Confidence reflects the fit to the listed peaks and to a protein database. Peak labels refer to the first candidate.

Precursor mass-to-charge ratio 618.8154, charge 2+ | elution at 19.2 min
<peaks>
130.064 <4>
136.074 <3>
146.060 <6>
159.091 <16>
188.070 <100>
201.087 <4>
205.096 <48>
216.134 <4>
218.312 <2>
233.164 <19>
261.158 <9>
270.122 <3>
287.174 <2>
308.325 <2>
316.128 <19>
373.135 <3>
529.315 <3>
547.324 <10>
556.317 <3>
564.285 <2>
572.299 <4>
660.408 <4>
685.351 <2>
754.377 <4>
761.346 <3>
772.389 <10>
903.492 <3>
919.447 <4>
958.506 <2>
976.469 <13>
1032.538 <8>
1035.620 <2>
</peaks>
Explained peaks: 159.091 -> immonium W, 201.087 -> int(AE), 205.096 -> y1, 216.134 -> int(SK), 233.164 -> a2, 261.158 -> b2, 287.174 -> int(SKA), 316.128 -> y2-18, 373.135 -> int(GDAE), 529.315 -> b5-18, 547.324 -> b5, 660.408 -> b6, 761.346 -> y7, 903.492 -> b9, 976.469 -> y9, 1032.538 -> b10
Ranking:
  IFSKAIGDAEW [0.99]
Modifications: none
Formula: C58H85N13O17
Theoretical neutral mass: 1235.6186 Da
Precursor error: -1.9 ppm
Explained intensity: 52%
From protein: Transcription initiation factor IIA subunit 1 (Gtf2a1, Q99PM3)
Protein's organism: Mus musculus
Order taken from the database: I1-F2, S3-K4, G7-A9

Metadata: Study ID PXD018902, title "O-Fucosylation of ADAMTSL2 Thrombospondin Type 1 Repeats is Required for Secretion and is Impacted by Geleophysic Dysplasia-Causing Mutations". Species sampled: Mus musculus. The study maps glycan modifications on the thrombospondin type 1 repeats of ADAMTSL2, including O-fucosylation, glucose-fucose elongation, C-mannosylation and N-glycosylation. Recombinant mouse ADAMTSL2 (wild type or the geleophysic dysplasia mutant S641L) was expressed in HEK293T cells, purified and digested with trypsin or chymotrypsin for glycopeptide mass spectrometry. Conditions of this sample: strain: HEK293T (expression host); material: purified recombinant ADAMTSL2-Myc-6xHis protein. Proteolysis: chymotrypsin. Fragment spectra were generated by HCD and measured on Q Exactive.